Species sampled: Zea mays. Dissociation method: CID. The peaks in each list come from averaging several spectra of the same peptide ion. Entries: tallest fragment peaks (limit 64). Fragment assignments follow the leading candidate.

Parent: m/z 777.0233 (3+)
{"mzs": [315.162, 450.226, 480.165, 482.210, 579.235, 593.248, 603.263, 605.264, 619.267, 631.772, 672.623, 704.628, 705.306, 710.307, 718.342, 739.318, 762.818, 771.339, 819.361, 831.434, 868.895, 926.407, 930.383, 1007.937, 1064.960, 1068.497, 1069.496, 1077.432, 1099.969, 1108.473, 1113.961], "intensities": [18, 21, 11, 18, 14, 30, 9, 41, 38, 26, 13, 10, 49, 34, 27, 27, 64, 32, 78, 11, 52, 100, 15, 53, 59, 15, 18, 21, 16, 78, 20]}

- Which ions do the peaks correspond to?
  y3 +C[+57.0215]FR at 482.210; y4 +H at 619.267; y5 +V at 718.342; y8 +DDE at 1077.432; y9^2+ +K at 603.263; y10^2+ +G at 631.772; y11^2+ +F at 705.306; y12^2+ +D at 762.818; y13^2+ +I at 819.361; y14^2+ +V at 868.895; y15^2+ +D at 926.407; y16^2+ +Y at 1007.937; y17^2+ +N at 1064.960; y17^3+ at 710.307; y18^2+ +S at 1108.473; y18^3+ at 739.318; b3 +LSN at 315.162; b5 +YD at 593.248; y18-NH3^2+ at 1099.969; precursor-NH3^3+ at 771.339; int(SNYD) at 480.165

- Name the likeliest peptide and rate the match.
  LSNYDVIDFGKDDEVHC[+57.0215]FR, probability 0.99